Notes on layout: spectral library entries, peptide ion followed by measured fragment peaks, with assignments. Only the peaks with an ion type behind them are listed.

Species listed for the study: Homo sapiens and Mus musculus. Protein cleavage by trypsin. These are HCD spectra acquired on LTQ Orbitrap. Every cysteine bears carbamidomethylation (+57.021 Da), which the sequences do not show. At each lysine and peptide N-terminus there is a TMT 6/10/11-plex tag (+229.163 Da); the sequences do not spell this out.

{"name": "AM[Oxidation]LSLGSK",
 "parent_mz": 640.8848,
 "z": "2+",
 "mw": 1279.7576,
 "mzs": [608.887, 230.170, 720.445, 520.329, 584.360, 301.207, 916.566, 633.413, 376.276, 384.245, 273.212, 833.529, 497.329, 697.444, 754.466, 463.308, 448.243, 841.497],
 "intensities": [100, 31, 16, 16, 12, 12, 12, 11, 10, 9, 8, 8, 7, 5, 5, 5, 3, 3],
 "ion": ["prec-64(2+)", "tag ion", "y5", "y3", "b4-64", "b1", "y7-64", "y4", "y1", "b2-64", "a1", "y6", "b3-64", "b5-64", "b6-64", "y2", "b2", "b7-64"]}
Confidence in the match: 99%

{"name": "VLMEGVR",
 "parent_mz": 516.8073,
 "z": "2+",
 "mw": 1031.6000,
 "mzs": [175.119, 759.427, 331.208, 442.324, 573.364, 230.170, 702.406, 704.374, 158.092, 329.239, 301.243, 591.291, 314.182, 674.411, 245.131, 318.111, 217.136, 443.225, 257.160, 261.090, 460.251, 545.369, 112.087, 157.097, 574.264],
 "intensities": [100, 85, 65, 64, 57, 56, 46, 45, 35, 34, 18, 16, 15, 15, 11, 11, 10, 10, 10, 8, 8, 8, 8, 7, 7],
 "ion": ["y1", "b5", "y3", "b2", "b3", "tag ion", "b4", "y6", "y1-17", "b1", "a1", "y5", "y3-17", "a4", "internal-LM", "internal-MEG", "internal-LM-28", "y4-17", "y2-17", "internal-ME", "y4", "a3", "imm. R-17", "internal-GV", "y5-17"]}
Confidence in the match: 99%

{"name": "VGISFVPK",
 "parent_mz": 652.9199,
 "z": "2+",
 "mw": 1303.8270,
 "mzs": [473.328, 230.169, 376.275, 386.260, 733.443, 586.375, 301.243, 120.080, 329.238, 832.512, 499.344, 471.349, 705.447, 572.396, 715.432],
 "intensities": [100, 96, 31, 24, 22, 21, 19, 17, 16, 15, 12, 11, 8, 8, 6],
 "ion": ["y2", "tag ion", "y1", "b2", "b5", "b4", "a1", "imm. F", "b1", "b6", "b3", "a3", "a5", "y3", "b5-18"]}
Confidence in the match: 99%

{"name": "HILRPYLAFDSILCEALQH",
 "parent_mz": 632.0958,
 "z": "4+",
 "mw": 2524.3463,
 "mzs": [728.419, 772.436, 771.935, 156.077, 763.431, 762.929, 597.371, 361.118, 230.170, 267.109, 120.081, 290.080, 757.329, 561.853, 110.071, 670.905, 474.202, 367.229, 266.125, 468.256, 284.135, 597.299, 133.043, 870.413],
 "intensities": [100, 44, 43, 36, 35, 33, 33, 29, 26, 21, 20, 13, 13, 13, 11, 11, 11, 10, 10, 10, 8, 8, 7, 7],
 "ion": ["b10(2+)", "b11(2+) 13C", "b11(2+)", "y1", "b11-18(2+) 13C", "b11-18(2+)", "b8(2+)", "internal-CEA", "tag ion", "y2-17", "imm. F", "internal-CE", "y6", "b7(2+)", "imm. H", "b9(2+)", "internal-LCEA", "b1", "y2-18", "y4", "y2", "y5", "imm. C(cam)", "y7"]}
Confidence in the match: 99%

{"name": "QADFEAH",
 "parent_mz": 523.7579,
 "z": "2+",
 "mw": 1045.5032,
 "mzs": [156.077, 544.293, 110.071, 820.403, 691.361, 792.408, 358.229, 227.114, 230.170, 663.366, 120.081, 429.266, 209.103, 330.234, 891.440, 863.445, 401.271, 338.146, 527.266, 277.118, 503.225, 356.156, 803.378],
 "intensities": [100, 94, 50, 46, 33, 25, 20, 19, 16, 11, 10, 10, 10, 8, 6, 4, 2, 2, 2, 2, 1, 1, 1],
 "ion": ["y1", "b3", "imm. H", "b5", "b4", "a5", "b1", "y2", "tag ion", "a4", "imm. F", "b2", "y2-18", "a1", "b6", "a6", "a2", "y3-18", "b3-17", "internal-FE", "y4", "y3", "b5-17"]}
Confidence in the match: 99%

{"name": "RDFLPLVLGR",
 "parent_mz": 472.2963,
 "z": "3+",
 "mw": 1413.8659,
 "mzs": [230.170, 251.152, 654.429, 175.119, 444.297, 484.272, 429.755, 557.376, 631.339, 120.081, 345.224, 486.297],
 "intensities": [100, 87, 53, 39, 35, 34, 28, 26, 24, 23, 18, 18],
 "ion": ["tag ion", "b2(2+)", "y6", "y1", "y4", "b2-17", "b5(2+)", "y5", "b3-17", "imm. F", "y3", "b6(2+)"]}
Confidence in the match: 99%